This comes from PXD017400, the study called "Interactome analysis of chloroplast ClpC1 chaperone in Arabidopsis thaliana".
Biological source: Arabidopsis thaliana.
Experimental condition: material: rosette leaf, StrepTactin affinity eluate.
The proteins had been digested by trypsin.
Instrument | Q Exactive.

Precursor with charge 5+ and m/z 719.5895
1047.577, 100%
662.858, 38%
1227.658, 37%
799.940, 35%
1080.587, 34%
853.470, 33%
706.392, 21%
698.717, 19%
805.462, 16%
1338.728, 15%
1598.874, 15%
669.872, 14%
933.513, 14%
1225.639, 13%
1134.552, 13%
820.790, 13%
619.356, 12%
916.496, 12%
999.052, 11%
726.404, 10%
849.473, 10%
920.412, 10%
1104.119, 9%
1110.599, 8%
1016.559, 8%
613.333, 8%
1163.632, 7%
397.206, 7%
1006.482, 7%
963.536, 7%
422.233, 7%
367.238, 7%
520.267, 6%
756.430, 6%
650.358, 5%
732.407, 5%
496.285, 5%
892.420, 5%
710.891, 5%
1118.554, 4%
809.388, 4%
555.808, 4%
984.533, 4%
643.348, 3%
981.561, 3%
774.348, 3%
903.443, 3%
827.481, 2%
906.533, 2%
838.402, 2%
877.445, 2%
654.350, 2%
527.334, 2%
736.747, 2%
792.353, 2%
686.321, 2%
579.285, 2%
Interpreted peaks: 619.356 [y5]; 756.430 [y6]; 853.470 [y7]; 981.561 [y8]; 1110.599 [y9]; 555.808 [y9^2]; 1225.639 [y10]; 1338.728 [y11]; 669.872 [y11^2]; 726.404 [y12^2]; 1598.874 [y13]; 799.940 [y13^2]; 849.473 [y14^2]; 963.536 [y16^2]; 999.052 [y17^2]; 1047.577 [y18^2]; 698.717 [y18^3]; 1104.119 [y19^2]; 820.790 [y22^3]; 877.445 [b8]; 1006.482 [b9]; 1134.552 [b10]; 367.238 [int(PGVI)]; 397.206 [int(IPAD)]; 643.348 [int(PADLVF)]
Best match: ITFSEKGNEQPGVIPADLVFIIDEKPHPVFTR
How sure: very high, 99%
PTMs: none
Precursor error: +5.0 ppm
Matched intensity: 57%
Neutral mass: 3592.911 Da
Residues whose order the peaks leave open: I1-N8, P11-V13, D17-L18, P28-R32